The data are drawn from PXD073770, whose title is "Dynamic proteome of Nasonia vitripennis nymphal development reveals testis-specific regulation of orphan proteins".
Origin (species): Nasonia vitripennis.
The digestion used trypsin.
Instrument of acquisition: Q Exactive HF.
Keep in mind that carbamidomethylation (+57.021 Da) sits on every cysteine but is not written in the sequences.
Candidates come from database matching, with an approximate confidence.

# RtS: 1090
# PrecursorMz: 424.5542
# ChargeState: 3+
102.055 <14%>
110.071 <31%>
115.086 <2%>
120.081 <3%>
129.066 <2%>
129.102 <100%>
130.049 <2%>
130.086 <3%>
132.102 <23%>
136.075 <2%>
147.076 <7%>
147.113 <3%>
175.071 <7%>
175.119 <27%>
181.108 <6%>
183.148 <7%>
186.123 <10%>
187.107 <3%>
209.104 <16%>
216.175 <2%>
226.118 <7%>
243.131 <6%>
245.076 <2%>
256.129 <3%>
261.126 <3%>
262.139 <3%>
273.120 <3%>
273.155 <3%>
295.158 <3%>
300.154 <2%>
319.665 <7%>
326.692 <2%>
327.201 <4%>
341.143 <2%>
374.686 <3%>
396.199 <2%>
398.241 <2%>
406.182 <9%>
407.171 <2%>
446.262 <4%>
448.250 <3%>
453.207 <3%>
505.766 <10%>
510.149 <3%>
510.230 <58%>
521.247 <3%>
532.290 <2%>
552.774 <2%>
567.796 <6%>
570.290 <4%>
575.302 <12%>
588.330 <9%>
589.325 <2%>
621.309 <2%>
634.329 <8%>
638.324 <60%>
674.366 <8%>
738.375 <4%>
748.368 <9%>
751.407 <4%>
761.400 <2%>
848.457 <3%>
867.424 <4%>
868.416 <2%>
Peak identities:
175.119,y1
453.207,y3
510.230,y4
638.324,y5
319.665,y5^2
751.407,y6
848.457,y7
567.796,y10^2
209.104,b2
521.247,b5
261.126,b5^2
634.329,b6
273.120,y2-17
406.182,b4-18
407.171,b4-17
181.108,a2
186.123,KG internal
110.071,Imm-H
136.075,Imm-Y
Interpretation: HATNPLKGYDR
Conf.: 99%
Calculated mass: 1270.6418 Da
Bond coverage: 8 of 10
From protein: Protein disulfide-isomerase (A0A7M7G183)
Position in protein: 476-486
Species: Nasonia vitripennis
Probable second peptide in the scan: SSVEAIDK [z=2] - y1 147.113, b2 175.071, y2 262.139, y4 446.262, y5 575.302, y6 674.366, y7 761.400